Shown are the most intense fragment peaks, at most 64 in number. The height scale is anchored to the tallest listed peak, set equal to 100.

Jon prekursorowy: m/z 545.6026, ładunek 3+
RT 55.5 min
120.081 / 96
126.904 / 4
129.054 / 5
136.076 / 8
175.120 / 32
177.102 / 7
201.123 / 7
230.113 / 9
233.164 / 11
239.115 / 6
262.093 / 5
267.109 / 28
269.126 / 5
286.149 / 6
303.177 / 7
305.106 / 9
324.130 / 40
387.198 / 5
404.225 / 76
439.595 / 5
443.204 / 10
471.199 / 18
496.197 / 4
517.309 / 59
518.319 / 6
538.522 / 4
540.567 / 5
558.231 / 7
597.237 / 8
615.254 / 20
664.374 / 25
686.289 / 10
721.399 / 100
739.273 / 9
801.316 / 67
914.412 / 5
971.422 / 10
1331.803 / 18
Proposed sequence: [Formyl]-THGFSGADLGFITQR
Probability: 0.90
Also possible: none
Modifications: formylation on the N-terminus; Chemical formula: C72H107N21O23; Error: +0.7 ppm; Share of listed intensity explained: 85%; Bonds covered: 13 of 14; Protein match: CDC48 protein (SMACR_00109, A0A8S8ZNS3); Order not shown by the fragments: T1-H2
Fragment matches:
120.081,F immonium
175.120,y1
230.113,internal-TQ
239.115,a2
267.109,b2
286.149,y2-NH3
303.177,y2
324.130,b3
387.198,y3-NH3
404.225,y3
443.204,a4
471.199,b4
517.309,y4
558.231,b5
597.237,b6-H2O
615.254,b6
664.374,y5
686.289,b7
721.399,y6
801.316,b8
971.422,b10

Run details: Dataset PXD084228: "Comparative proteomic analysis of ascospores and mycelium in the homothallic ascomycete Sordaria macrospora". This sample is of Sordaria macrospora origin. Recorded for this sample: genotype: wild type; medium: SWG medium. Cleavage enzyme: trypsin. Instrument = Q Exactive HF; fragmentation = HCD.